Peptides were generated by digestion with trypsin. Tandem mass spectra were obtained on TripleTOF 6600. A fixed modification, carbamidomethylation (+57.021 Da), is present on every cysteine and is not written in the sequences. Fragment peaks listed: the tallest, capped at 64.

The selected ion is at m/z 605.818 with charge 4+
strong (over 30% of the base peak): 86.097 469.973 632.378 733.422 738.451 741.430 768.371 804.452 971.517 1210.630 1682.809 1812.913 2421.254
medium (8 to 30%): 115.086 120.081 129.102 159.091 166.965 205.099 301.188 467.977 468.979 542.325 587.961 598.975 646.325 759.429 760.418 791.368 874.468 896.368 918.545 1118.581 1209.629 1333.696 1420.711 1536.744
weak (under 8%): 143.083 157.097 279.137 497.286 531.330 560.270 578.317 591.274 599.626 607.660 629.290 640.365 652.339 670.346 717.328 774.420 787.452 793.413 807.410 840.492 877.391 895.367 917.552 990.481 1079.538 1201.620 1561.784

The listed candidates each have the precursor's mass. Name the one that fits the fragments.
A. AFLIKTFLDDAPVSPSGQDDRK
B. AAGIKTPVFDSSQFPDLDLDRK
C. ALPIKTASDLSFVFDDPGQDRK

B. The b and y ions that match come to 0 for A, 13 for B and 2 for C.

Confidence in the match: 0.99
Peak labels: y8 971.517, b8 738.451, p++ 1210.630, y13++ 768.371, y14 1682.809, immonium L/I 86.097, y6-H2O 741.430, b6 542.325, y12 1420.711, y9 1118.581, immonium F 120.081, y6 759.429, y7 874.468, y11 1333.696, a2 115.086, y1-H2O 129.102, b2 143.083, y17++ 990.481, y4 531.330
Probable co-eluting peptide: TMGSTVSACLATPFQIK (3+, m/z 604.64): y5 632.378, y6 733.422, b9 895.367, y8 917.552